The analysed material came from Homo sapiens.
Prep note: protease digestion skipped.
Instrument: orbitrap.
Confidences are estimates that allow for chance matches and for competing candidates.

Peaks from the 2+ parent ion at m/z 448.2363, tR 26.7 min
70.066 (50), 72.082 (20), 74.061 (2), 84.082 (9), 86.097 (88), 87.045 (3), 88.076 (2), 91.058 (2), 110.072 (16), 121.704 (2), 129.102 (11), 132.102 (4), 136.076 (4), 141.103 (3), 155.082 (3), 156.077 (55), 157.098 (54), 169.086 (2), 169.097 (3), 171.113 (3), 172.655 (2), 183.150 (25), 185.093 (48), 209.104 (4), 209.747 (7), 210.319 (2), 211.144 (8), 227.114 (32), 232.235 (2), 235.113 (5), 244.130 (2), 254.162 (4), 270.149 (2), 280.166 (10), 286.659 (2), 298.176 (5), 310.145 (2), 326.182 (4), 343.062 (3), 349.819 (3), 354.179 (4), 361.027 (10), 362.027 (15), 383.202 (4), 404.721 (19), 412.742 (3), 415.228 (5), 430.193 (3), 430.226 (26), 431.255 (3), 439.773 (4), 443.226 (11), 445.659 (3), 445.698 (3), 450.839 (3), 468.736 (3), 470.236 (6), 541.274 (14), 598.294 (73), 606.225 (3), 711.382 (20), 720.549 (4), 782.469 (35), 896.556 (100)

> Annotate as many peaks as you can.
  156.08 y1
  227.11 y2
  326.18 y3
  383.20 y4
  470.24 y5
  541.27 y6
  598.29 y7
  711.38 y8
  404.72 y9^2
  185.09 b2
  298.18 b3
  209.10 y2-H2O
  280.17 b3-H2O
  157.10 a2
  171.11 int. IG
  183.15 int. PI-CO
  211.14 int. PI
  244.13 int. SGV
  70.07 immonium P
  72.08 immonium V
  86.10 immonium L/I
  110.07 immonium H

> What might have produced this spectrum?
SPIGASGVAH [99%]

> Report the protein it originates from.
Ubiquitin conjugation factor E4 B (UBE4B, O95155), residues 65 to 74.

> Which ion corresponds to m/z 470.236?
The m/z 470.236 peak is y5, meaning the last 5 residues (SGVAH), charge 1+.